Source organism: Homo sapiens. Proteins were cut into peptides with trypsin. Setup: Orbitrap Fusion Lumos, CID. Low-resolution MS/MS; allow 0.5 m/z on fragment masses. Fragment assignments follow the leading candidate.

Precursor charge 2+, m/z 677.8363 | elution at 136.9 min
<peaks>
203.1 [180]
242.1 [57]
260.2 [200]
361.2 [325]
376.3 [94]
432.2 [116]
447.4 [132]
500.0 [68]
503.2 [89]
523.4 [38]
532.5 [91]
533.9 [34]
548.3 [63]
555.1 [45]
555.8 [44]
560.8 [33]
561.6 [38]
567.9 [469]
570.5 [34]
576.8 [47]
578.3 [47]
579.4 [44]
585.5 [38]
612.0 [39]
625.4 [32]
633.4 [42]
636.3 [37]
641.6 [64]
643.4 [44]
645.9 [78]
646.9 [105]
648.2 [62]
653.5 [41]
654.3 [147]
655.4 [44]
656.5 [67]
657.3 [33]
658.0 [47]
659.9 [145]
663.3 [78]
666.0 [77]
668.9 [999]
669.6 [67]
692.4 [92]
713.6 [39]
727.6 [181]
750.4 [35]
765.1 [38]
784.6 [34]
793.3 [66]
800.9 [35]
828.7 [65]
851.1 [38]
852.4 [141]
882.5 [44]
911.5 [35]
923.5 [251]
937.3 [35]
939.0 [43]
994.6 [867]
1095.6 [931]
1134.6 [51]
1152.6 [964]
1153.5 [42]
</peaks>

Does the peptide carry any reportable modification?
Yes, the peptide carries a TMT 6/10/11-plex tag on the N-terminus and carbamidomethylation on C4.

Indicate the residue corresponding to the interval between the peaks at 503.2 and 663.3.
Gap 160.1: cysteine (C) with carbamidomethylation, residue mass 160.0.

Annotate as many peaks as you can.
y2 +PS (203.1), y3 +G (260.2), y4 +T (361.2), y5 +A (432.2), y6 +A (503.2), y7 +C[Carbamidomethyl] (663.3), b2 +[TMT6plex]-YW (579.4), b3 +L (692.4), b4 +C[Carbamidomethyl] (852.4), b5 +A (923.5), b6 +A (994.6), b7 +T (1095.6), b8 +G (1152.6), y3-18 (242.1), b8-18 (1134.6), prec-18^2+ (668.9), b8 13C (1153.5)

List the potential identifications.
[TMT6plex]-YWLC[Carbamidomethyl]AATGPS (confident)